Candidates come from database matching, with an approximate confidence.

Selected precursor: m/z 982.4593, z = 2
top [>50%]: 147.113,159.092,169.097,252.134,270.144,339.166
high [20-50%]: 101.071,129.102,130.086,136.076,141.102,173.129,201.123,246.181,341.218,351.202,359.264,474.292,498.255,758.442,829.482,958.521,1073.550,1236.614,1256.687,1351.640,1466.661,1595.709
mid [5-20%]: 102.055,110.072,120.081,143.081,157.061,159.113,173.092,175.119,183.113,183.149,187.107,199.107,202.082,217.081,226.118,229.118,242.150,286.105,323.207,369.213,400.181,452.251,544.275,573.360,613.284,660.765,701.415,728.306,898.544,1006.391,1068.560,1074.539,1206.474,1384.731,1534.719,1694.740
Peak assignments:
102.055 → imm E
129.102 → y1-H2O
130.086 → y1-NH3
136.076 → imm Y
141.102 → a2
147.113 → y1
169.097 → b2
173.092 → internal AT
173.129 → internal TV-CO
183.113 → internal TV-H2O
201.123 → internal TV
229.118 → internal VE
242.150 → a3
246.181 → y2
252.134 → b3-H2O
270.144 → b3
341.218 → a4
351.202 → b4-H2O
359.264 → y3
369.213 → b4
474.292 → y4
498.255 → b5
573.360 → y5
613.284 → b6
701.415 → y7
728.306 → b7
758.442 → y8
829.482 → y9
958.521 → y10
1006.391 → b9
1073.550 → y11
1206.474 → b11
1236.614 → y12
1351.640 → y13
1466.661 → y14
1595.709 → y15
Candidates:
1) PATVEDDYDEAGGAVDIVK (confident)
Monoisotopic mass: 1962.9058 Da; Mass error: -0.9 ppm; Share of listed intensity explained: 70%; Cleavages seen: 16 of 18; Precursor neutral mass: 1962.904 Da

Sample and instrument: Organism: Drosophila melanogaster. Enzymatic digestion was performed using trypsin. Tandem mass spectra were obtained on Q Exactive by means of HCD fragmentation.